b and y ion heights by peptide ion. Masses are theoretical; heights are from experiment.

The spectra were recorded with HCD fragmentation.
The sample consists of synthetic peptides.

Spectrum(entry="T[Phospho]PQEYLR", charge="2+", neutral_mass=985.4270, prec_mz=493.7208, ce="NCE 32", peaks=[
    (175.119, 23, "y1"),
    (288.203, 9, "y2"),
    (354.687, 3, "y5^2"),
    (403.214, 83, "y6^2"),
    (451.266, 30, "y3"),
    (580.309, 100, "y4"),
    (708.367, 64, "y5"),
    (805.420, 84, "y6")
])

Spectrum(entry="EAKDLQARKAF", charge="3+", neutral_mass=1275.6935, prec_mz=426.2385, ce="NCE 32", peaks=[
    (166.086, 77, "y1"),
    (183.113, 4, "y3^2"),
    (201.087, 3, "b2"),
    (237.123, 11, "y2"),
    (296.682, 2, "y5^2"),
    (329.182, 3, "b3"),
    (360.711, 9, "y6^2"),
    (365.218, 12, "y3"),
    (417.253, 28, "y7^2"),
    (444.209, 4, "b4"),
    (474.767, 46, "y8^2"),
    (520.796, 10, "b9^2"),
    (521.319, 16, "y4"),
    (538.814, 54, "y9^2"),
    (556.315, 100, "b10^2"),
    (574.333, 16, "y10^2"),
    (592.357, 54, "y5"),
    (720.415, 31, "y6"),
    (833.499, 15, "y7"),
    (948.526, 20, "y8")
])

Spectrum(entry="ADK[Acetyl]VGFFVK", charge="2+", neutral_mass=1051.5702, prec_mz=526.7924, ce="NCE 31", peaks=[
    (147.113, 19, "y1"),
    (187.071, 12, "b2"),
    (246.181, 16, "y2"),
    (357.177, 70, "b3"),
    (393.250, 14, "y3"),
    (433.760, 19, "y7^2"),
    (456.245, 4, "b4"),
    (491.274, 5, "y8^2"),
    (513.267, 1, "b5"),
    (540.318, 7, "y4"),
    (597.340, 100, "y5"),
    (660.335, 2, "b6"),
    (696.408, 71, "y6"),
    (807.404, 2, "b7"),
    (866.513, 22, "y7"),
    (981.540, 6, "y8")
])

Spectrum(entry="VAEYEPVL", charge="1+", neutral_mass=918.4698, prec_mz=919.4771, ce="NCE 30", peaks=[
    (171.113, 24, "b2"),
    (231.170, 19, "y2"),
    (300.155, 43, "b3"),
    (328.223, 100, "y3"),
    (457.266, 6, "y4"),
    (463.219, 18, "b4"),
    (592.261, 9, "b5"),
    (689.314, 5, "b6"),
    (788.383, 2, "b7")
])

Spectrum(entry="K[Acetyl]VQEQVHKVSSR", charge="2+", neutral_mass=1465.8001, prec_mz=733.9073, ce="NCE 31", peaks=[
    (270.181, 24, "b2"),
    (349.183, 83, "y3"),
    (398.240, 20, "b3"),
    (448.251, 15, "y4"),
    (576.346, 40, "y5"),
    (599.320, 22, "y10^2"),
    (648.855, 16, "y11^2"),
    (655.341, 18, "b5"),
    (713.405, 67, "y6"),
    (812.474, 19, "y7"),
    (891.468, 19, "b7"),
    (940.532, 48, "y8"),
    (1019.563, 15, "b8"),
    (1069.575, 46, "y9"),
    (1118.632, 16, "b9"),
    (1197.633, 100, "y10")
])

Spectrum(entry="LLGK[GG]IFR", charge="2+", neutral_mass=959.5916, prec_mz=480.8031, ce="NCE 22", peaks=[
    (175.119, 5, "y1"),
    (227.175, 31, "b2"),
    (284.197, 2, "b3"),
    (322.187, 8, "y2"),
    (367.719, 17, "y5^2"),
    (424.261, 18, "y6^2"),
    (435.271, 9, "y3"),
    (526.335, 7, "b4"),
    (639.419, 6, "b5"),
    (677.409, 4, "y4"),
    (734.431, 100, "y5"),
    (786.487, 4, "b6"),
    (847.515, 12, "y6")
])

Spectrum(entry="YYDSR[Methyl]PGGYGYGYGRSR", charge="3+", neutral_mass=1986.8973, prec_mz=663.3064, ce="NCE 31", peaks=[
    (175.119, 10, "y1"),
    (262.151, 2, "y2"),
    (319.672, 2, "y5^2"),
    (327.134, 10, "b2"),
    (348.183, 5, "y6^2"),
    (429.714, 5, "y7^2"),
    (442.161, 2, "b3"),
    (475.274, 10, "y4"),
    (645.305, 100, "y12^2"),
    (647.280, 5, "b11^2"),
    (695.358, 10, "y6"),
    (699.310, 5, "b5"),
    (773.879, 10, "y14^2"),
    (831.393, 17, "y15^2"),
    (912.924, 5, "y16^2"),
    (915.443, 5, "y8"),
    (1073.469, 2, "b9"),
    (1130.490, 7, "b10")
])

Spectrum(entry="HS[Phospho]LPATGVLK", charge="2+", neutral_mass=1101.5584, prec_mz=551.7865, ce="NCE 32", peaks=[
    (147.113, 100, "y1"),
    (260.197, 55, "y2"),
    (305.065, 34, "b2"),
    (343.216, 2, "y7^2"),
    (344.147, 2, "b6^2"),
    (359.265, 5, "y3"),
    (372.657, 1, "b7^2"),
    (416.287, 11, "y4"),
    (418.149, 14, "b3"),
    (517.334, 12, "y5"),
    (586.238, 5, "b5"),
    (588.372, 5, "y6"),
    (685.424, 72, "y7"),
    (744.308, 24, "b7"),
    (798.508, 25, "y8"),
    (843.376, 18, "b8"),
    (956.460, 4, "b9"),
    (965.507, 9, "y9")
])

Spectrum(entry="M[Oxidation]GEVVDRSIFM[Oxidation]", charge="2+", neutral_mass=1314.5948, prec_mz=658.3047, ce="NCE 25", peaks=[
    (166.053, 62, "y1"),
    (205.064, 47, "b2"),
    (313.122, 100, "y2"),
    (334.107, 70, "b3"),
    (426.206, 3, "y3"),
    (433.175, 34, "b4"),
    (445.705, 4, "b8^2"),
    (491.755, 2, "y8^2"),
    (502.247, 5, "b9^2"),
    (513.238, 3, "y4"),
    (532.244, 11, "b5"),
    (556.276, 1, "y9^2"),
    (575.782, 8, "b10^2"),
    (647.271, 3, "b6"),
    (669.339, 9, "y5"),
    (784.366, 44, "y6"),
    (803.372, 4, "b7"),
    (883.434, 69, "y7"),
    (890.404, 7, "b8"),
    (982.503, 55, "y8"),
    (1003.488, 65, "b9"),
    (1111.545, 9, "y9"),
    (1150.556, 33, "b10"),
    (1168.567, 8, "y10")
])

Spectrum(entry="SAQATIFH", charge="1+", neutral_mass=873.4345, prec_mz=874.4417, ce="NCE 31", peaks=[
    (156.077, 75, "y1"),
    (159.076, 6, "b2"),
    (287.135, 23, "b3"),
    (303.145, 100, "y2"),
    (358.172, 23, "b4"),
    (416.229, 23, "y3"),
    (459.220, 32, "b5"),
    (517.277, 18, "y4"),
    (572.304, 9, "b6"),
    (588.314, 11, "y5"),
    (716.373, 4, "y6"),
    (719.372, 5, "b7")
])

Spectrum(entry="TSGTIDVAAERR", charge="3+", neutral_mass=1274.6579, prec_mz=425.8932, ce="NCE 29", peaks=[
    (166.114, 2, "y2^2"),
    (175.119, 5, "y1"),
    (189.087, 12, "b2"),
    (246.108, 2, "b3"),
    (301.672, 2, "y5^2"),
    (331.220, 6, "y2"),
    (351.206, 27, "y6^2"),
    (408.720, 11, "y7^2"),
    (465.262, 15, "y8^2"),
    (515.786, 16, "y9^2"),
    (531.300, 1, "y4"),
    (544.296, 100, "y10^2"),
    (587.812, 62, "y11^2"),
    (602.337, 2, "y5"),
    (701.405, 1, "y6"),
    (816.432, 1, "y7")
])

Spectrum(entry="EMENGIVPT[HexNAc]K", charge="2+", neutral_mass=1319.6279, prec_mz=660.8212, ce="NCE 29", peaks=[
    (147.113, 21, "y1"),
    (261.090, 16, "b2"),
    (548.293, 46, "y3"),
    (674.281, 46, "b6"),
    (773.350, 100, "b7"),
    (1060.552, 17, "y8")
])